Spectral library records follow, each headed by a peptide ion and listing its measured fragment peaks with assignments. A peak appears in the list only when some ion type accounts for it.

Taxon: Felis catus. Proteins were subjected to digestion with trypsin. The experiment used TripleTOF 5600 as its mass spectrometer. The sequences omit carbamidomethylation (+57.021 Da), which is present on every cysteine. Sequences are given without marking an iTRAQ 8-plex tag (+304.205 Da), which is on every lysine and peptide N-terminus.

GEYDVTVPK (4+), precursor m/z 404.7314
<pre>
mz 136.076 abund 714 (immonium Y)
mz 305.211 abund 566 (tag ion)
mz 451.318 abund 999 (y1)
mz 463.281 abund 308 (a2)
mz 548.371 abund 691 (y2)
mz 654.345 abund 215 (b3)
mz 769.361 abund 512 (b4)
mz 868.432 abund 147 (b5)
</pre>
Confidence: almost certain, 99%

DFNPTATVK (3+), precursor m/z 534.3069
<pre>
mz 305.213 abund 98 (tag ion)
mz 451.317 abund 539 (y1)
mz 539.318 abund 61 (a2)
mz 567.316 abund 189 (b2)
mz 651.443 abund 111 (y3)
mz 653.344 abund 74 (a3)
mz 664.321 abund 64 (b3-NH3)
mz 681.341 abund 999 (b3)
mz 722.470 abund 100 (y4)
</pre>
Confidence: almost certain, 99%

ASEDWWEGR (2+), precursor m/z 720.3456
<pre>
mz 159.092 abund 85 (immonium W)
mz 175.119 abund 192 (y1)
mz 232.143 abund 117 (y2)
mz 305.209 abund 61 (tag ion)
mz 376.245 abund 234 (b1)
mz 707.347 abund 160 (b4)
mz 733.332 abund 425 (y5)
mz 848.376 abund 65 (y6)
mz 893.431 abund 63 (b5)
mz 1064.429 abund 162 (y8)
mz 1439.674 abund 999 (precursor)
</pre>
Confidence: almost certain, 99%

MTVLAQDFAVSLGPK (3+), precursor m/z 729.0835
<pre>
mz 200.101 abund 108 (AQ internal)
mz 244.093 abund 282 (QD internal)
mz 305.212 abund 126 (tag ion)
mz 315.130 abund 259 (AQD internal)
mz 428.213 abund 143 (LAQD internal)
mz 436.254 abund 241 (b1)
mz 451.317 abund 312 (y1)
mz 519.299 abund 113 (b2-H2O)
mz 537.306 abund 241 (b2)
mz 548.368 abund 644 (y2)
mz 605.390 abund 547 (y3)
mz 608.384 abund 161 (a3)
mz 618.349 abund 145 (b3-H2O)
mz 636.369 abund 999 (b3)
mz 749.459 abund 883 (b4)
mz 805.505 abund 324 (y5)
mz 820.497 abund 336 (b5)
mz 1063.589 abund 560 (b7)
mz 1210.638 abund 113 (b8)
mz 1281.660 abund 145 (b9)
</pre>
Confidence: almost certain, 99%